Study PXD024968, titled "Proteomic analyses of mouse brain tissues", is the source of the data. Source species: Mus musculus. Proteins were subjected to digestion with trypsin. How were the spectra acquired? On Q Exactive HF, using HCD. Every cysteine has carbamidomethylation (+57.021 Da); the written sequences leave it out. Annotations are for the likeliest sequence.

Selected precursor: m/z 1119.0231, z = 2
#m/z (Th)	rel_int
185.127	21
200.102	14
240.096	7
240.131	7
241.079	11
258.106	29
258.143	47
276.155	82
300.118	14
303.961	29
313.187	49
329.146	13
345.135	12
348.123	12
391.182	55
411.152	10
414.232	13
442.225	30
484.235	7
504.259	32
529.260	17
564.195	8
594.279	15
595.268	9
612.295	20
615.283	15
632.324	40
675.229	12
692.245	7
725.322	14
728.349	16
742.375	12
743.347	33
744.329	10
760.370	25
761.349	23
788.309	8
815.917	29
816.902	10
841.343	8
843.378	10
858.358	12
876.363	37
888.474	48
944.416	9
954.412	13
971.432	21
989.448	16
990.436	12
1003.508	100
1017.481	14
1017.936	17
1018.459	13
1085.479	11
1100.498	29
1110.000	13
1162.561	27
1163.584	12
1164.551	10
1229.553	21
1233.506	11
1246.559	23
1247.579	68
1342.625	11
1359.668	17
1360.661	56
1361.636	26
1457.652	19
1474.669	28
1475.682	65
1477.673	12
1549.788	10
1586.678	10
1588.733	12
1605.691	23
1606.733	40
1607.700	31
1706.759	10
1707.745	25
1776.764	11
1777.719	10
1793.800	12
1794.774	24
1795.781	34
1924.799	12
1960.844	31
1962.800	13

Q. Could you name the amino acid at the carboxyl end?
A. K (lysine).

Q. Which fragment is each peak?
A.
276.155	y2
391.182	y3
504.259	y4
632.324	y5
760.370	y6
888.474	y7
1003.508	y8
1607.700	y13
1795.781	y15
1924.799	y16
185.127	b2
313.187	b3
442.225	b4
529.260	b5
1477.673	b13
1605.691	b14
258.143	y2-H2O
742.375	y6-H2O
743.347	y6-NH3
1100.498	y9-NH3
1229.553	y10-NH3
615.283	y10-NH3++
954.412	y16-NH3++
1017.936	y17-H2O++
1018.459	y17-NH3++
612.295	b6-H2O
414.232	a4
1110.000	parent-H2O++
200.102	AQ internal
240.096	QE-H2O internal
258.106	QE internal
329.146	AQE internal

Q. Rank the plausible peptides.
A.
* LAQESTM(+15.99)DVENDKQQLDEK [90%]

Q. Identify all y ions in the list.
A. y2, y3, y4, y5, y6, y7, y8, y13, y15 and y16.

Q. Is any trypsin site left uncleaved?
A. Missed after K13; count 1.